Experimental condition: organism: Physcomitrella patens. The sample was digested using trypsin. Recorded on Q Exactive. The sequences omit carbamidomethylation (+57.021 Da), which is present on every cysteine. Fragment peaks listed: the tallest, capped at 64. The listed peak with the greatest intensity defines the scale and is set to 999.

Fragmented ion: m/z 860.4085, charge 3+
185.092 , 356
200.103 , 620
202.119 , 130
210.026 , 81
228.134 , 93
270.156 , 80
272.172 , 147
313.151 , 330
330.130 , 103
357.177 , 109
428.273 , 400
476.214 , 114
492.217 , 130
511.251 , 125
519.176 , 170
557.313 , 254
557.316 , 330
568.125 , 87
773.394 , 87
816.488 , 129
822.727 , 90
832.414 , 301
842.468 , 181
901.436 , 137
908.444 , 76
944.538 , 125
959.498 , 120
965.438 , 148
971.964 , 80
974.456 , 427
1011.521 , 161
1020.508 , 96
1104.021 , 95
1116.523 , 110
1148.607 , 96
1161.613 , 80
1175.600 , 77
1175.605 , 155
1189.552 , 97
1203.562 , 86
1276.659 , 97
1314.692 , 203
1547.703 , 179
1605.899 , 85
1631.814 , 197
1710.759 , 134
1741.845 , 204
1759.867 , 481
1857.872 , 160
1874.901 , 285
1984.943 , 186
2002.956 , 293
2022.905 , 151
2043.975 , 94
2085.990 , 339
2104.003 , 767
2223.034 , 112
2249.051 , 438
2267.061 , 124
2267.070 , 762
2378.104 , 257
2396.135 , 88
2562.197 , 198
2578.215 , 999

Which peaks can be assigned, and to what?
185.09: b2, 200.10: int(AQ), 270.16: y4-H2O++, 313.15: b3, 428.27: y3, 476.21: b4, 557.32: y4, 822.73: y20+++, 1011.52: y8, 1189.55: y19-NH3++, 1314.69: y10, 1631.81: y13, 1759.87: y14, 1857.87: y15-NH3, 1874.90: y15, 1984.94: y16-H2O, 2002.96: y16, 2022.91: b17, 2085.99: y17-H2O, 2104.00: y17, 2249.05: y18-H2O, 2267.07: y18, 2378.10: y19-NH3

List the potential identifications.
[Acetyl]-AAQYTQDQSTEFRPELDEPRR
Chance of being right: 99%